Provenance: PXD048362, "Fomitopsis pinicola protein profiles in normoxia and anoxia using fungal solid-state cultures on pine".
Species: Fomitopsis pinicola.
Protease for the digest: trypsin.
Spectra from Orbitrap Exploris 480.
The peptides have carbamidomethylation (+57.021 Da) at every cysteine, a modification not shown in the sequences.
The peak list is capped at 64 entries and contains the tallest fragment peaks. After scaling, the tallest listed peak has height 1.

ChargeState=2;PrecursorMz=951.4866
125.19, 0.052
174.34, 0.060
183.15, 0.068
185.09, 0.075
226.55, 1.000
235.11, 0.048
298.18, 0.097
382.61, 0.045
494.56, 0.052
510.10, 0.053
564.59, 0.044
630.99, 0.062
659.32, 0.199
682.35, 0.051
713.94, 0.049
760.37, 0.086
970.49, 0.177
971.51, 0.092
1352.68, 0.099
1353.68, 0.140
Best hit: TTLYAPDGLPITPNDWK 90%
PTMs: none | Theoretical neutral mass: 1900.9571 Da | Precursor mass error: +0.8 ppm | Share of listed intensity explained: 34% | Bond coverage: 4 of 16 | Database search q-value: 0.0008
Assigned peaks: y5 659.32; y8 970.49; y12 isotope 1353.68; y12 1352.68; b3-H2O 298.18; y6 760.37; b2-H2O 185.09